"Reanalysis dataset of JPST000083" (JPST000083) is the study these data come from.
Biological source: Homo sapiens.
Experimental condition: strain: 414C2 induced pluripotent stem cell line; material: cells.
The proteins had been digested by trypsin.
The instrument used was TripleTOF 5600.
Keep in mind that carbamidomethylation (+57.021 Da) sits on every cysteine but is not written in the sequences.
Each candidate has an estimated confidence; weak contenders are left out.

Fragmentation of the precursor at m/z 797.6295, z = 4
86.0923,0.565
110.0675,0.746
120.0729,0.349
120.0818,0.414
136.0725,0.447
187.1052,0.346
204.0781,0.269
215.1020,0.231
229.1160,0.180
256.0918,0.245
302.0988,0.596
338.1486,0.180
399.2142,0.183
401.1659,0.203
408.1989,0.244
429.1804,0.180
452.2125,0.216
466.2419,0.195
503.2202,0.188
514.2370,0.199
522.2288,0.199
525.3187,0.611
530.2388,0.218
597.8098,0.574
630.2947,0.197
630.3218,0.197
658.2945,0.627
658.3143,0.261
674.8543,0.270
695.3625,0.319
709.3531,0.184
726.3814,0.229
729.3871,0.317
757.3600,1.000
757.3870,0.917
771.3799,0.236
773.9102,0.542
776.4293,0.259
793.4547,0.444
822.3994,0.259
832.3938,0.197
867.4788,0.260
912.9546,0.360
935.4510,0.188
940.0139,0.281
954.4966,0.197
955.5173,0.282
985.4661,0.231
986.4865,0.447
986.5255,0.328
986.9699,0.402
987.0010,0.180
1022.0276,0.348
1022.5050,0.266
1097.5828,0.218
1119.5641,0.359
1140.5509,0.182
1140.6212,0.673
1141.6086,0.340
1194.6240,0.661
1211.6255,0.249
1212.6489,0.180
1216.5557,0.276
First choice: YQHTGAVLDCAFYDPTHAWSGGLDHQLK - 90%
Elemental formula: C143H203N39O43S
Monoisotopic mass: 3186.4618 Da
Precursor mass error: +8.5 ppm
Bonds covered: 13 of 27
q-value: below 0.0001
From protein: Mitotic checkpoint protein BUB3 (BUB3, O43684)
Organism: Homo sapiens
Precursor neutral mass: 3186.489 Da
Residues whose order the peaks leave open: Y1-H3, G5-A6, L8-D9, C10-A11, Y13-D14, P15-T16, A18-W19, G21-D24, H25-K28
Explained peaks:
* 120.0818 = immonium F
* 215.1020 = b3 2+
* 429.1804 = b3
* 525.3187 = y4
* 530.2388 = b4
* 597.8098 = y11-NH3 2+
* 658.2945 = b6
* 674.8543 = y12 2+
* 757.3600 = b7
* 773.9102 = y14 2+
* 822.3994 = y15-H2O 2+
* 867.4788 = y8
* 912.9546 = y16 2+
* 954.4966 = y9
* 985.4661 = b9
* 986.4865 = y17 2+
* 1211.6255 = y11
* 1216.5557 = b11